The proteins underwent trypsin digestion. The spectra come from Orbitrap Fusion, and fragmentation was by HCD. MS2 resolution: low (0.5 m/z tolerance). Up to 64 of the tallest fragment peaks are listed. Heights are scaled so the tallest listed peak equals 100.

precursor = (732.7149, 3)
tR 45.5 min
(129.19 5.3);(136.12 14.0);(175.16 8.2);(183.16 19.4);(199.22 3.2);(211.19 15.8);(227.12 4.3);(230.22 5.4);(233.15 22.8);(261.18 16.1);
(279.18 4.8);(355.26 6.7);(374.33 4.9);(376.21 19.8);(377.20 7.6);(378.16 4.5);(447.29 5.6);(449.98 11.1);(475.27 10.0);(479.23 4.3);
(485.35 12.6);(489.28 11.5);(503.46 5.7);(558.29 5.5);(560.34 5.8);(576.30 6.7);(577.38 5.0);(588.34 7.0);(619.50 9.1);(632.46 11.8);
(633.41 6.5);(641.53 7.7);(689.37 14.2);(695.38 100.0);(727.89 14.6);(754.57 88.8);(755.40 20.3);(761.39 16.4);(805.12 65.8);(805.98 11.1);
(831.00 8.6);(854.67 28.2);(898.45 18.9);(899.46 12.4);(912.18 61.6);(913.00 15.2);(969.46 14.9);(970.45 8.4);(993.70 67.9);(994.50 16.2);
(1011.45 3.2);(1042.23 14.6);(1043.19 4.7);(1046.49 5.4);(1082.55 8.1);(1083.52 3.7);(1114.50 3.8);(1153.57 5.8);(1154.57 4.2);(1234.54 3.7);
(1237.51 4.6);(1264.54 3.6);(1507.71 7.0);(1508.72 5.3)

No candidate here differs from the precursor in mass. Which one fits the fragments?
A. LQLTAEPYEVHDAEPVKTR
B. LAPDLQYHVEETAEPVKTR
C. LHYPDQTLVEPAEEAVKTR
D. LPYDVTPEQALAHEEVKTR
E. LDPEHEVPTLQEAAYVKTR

Final answer: D, LPYDVTPEQALAHEEVKTR. Looking at matched b and y ions, we get 7 for A, 4 for B, 6 for C, 27 for D and 5 for E.

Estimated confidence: 99%
Fragment ions: 695.38: y18+++; 754.57: y13++; 993.70: y17++; 805.12: y14++; 912.18: y16++; 854.67: y15++; 183.16: a2+; 898.45: y7+; 761.39: y6+; 211.19: b2+; 969.46: y8+; 1042.23: y18++; 689.37: b6+; 136.12: imm. Y; 485.35: y4-H2O+ or y8++; 899.46: y7+ 13C; 632.46: y5+; 489.28: b4+; 449.98: y7++; 970.45: y8+ 13C; 175.16: y1+; 1082.55: y9+; 588.34: b5+; 1507.71: y13+; 633.41: y5+ 13C; 1153.57: y10+; 560.34: a5+; 1508.72: y13+ 13C; 374.33: b3+; 1154.57: y10+ 13C; 1114.50: b10+; 1083.52: y9+ 13C; 1011.45: b18++